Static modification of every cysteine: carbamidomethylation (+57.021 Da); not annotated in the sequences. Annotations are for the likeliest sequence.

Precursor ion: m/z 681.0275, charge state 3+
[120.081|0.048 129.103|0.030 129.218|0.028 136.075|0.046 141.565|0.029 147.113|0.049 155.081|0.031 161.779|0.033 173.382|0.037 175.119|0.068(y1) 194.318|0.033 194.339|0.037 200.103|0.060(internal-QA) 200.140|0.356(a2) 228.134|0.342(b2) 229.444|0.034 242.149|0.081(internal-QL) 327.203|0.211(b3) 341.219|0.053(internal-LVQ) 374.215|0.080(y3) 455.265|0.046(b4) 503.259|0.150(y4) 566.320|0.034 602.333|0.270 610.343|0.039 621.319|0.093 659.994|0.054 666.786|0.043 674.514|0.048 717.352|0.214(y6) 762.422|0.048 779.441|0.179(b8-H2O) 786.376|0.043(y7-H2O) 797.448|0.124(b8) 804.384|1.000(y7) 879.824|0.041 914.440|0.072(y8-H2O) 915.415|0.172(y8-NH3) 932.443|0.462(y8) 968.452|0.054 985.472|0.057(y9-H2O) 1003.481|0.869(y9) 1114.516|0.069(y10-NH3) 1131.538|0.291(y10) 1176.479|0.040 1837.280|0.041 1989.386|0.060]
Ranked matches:
  NLVQLGTALQAQSDVEAQR - secure
Elemental formula: C85H145N27O31 | Theoretical neutral mass: 2040.0600 Da | Precursor error: +0.3 ppm | Intensity explained: 79%

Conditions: Species in the dataset: Spodoptera frugiperda and Trichoplusia ni. Sample details: strain: High Five; material: cells; extract: tryptic peptides, high pH reversed-phase prefractionated; method: MaxQuant Andromeda peak list, HCD FTMS. Enzyme used for proteolysis: trypsin. These are deconvoluted peaks, so an ion of higher charge, the precursor included, can appear at its 1+ m/z.